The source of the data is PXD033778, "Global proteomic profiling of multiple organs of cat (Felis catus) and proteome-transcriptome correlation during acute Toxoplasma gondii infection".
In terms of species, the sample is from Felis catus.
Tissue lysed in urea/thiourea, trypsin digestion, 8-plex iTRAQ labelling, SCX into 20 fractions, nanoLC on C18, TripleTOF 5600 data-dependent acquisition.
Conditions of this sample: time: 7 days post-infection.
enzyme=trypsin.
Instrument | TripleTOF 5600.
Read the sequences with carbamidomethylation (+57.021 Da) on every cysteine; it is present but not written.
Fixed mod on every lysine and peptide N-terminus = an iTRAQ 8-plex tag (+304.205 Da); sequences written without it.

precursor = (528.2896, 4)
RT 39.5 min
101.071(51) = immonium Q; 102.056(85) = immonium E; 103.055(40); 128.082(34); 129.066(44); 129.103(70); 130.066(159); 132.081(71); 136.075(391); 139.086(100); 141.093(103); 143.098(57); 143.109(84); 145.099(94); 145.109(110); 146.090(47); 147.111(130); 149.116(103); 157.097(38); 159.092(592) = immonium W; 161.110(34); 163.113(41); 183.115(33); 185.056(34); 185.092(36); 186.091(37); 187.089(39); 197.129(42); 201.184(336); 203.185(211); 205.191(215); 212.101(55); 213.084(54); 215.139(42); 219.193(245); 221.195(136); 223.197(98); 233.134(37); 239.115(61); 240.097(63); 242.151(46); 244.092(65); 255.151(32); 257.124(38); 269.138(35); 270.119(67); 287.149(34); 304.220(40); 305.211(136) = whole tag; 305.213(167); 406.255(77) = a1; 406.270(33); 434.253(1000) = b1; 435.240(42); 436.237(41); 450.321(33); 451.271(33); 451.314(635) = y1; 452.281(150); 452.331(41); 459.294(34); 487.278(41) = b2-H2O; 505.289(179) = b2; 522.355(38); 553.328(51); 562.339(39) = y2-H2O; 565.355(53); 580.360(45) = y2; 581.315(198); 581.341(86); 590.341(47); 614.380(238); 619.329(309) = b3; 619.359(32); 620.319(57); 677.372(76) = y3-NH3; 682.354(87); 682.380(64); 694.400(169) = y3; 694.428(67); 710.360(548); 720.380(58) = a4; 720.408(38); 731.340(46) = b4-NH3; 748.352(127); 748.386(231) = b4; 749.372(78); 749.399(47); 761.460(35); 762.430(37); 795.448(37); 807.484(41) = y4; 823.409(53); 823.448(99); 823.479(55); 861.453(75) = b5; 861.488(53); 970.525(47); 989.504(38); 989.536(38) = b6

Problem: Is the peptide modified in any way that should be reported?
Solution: None to report.

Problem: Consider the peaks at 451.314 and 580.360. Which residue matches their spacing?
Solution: The two peaks differ by 129.046; this matches glutamate (E), residue mass 129.043.

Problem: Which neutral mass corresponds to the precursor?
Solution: 2109.129 Da, which is the difference m/z − 1.00728 multiplied by 4.

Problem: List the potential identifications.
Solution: EANELQQWINEK, confident, 99%

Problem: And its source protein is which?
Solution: Spectrin alpha, non-erythrocytic 1 (SPTAN1, A0ABI8AFI9), residues 1099 to 1110.

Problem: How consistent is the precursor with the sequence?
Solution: The expected m/z is 528.2902, making the error -1.1 ppm.

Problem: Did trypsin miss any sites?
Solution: There are none.

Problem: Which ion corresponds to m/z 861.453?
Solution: You are looking at b5 at m/z 861.453, which corresponds to the first 5 residues (EANEL), charge 1+.